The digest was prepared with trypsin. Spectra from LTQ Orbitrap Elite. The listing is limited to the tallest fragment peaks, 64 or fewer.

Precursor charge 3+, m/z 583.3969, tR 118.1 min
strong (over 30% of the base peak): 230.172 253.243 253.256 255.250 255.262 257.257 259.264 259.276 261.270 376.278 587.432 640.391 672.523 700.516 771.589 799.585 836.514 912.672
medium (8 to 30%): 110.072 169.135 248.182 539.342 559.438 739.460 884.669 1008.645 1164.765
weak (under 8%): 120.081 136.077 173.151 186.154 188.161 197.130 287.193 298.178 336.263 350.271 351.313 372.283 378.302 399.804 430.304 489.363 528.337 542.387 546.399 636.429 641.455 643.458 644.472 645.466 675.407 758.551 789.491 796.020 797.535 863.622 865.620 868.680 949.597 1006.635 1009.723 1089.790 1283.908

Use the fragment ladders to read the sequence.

The precursor ion at m/z 583.3969 carries charge 3+, so its neutral mass is 1747.169 Da.

Take water plus a proton (19.018) as the start and read the y series from the C-terminus:
y1 376.278: +357.260 = K(+229.16)
y2 539.342: +163.064 = Y
y3 640.391: +101.049 = T
y4 739.460: +99.069 = V
y5 836.514: +97.054 = P
y6 949.597: +113.083 = L/I
From the final y ion to the whole peptide (MH+): 798.58 = a stretch that the mass alone does not identify

The b ions, taken from the N-terminus, build up from a proton (1.007):
b1 587.432: +586.425 = K(+229.16) with the terminal +229.16
b2 700.516: +113.084 = L/I
b3 799.585: +99.069 = V
b4 912.672: +113.087 = L/I
b5 1009.723: +97.051 = P

The sequence assigned to this spectrum is [TMT6plex]-K[TMT6plex]IVLPVTYK[TMT6plex], and its computed mass is 1747.158 Da. Telling L from I takes more than these masses.

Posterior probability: 99%
Matched peaks: 136.077 [Imm-Y] | 230.172 [cleaved tag] | 298.178 [PVT internal] | 376.278 [y1] | 539.342 [y2] | 559.438 [a1] | 587.432 [b1] | 640.391 [y3] | 672.523 [a2] | 700.516 [b2] | 739.460 [y4] | 771.589 [a3] | 799.585 [b3] | 836.514 [y5] | 884.669 [a4] | 912.672 [b4] | 949.597 [y6] | 1009.723 [b5]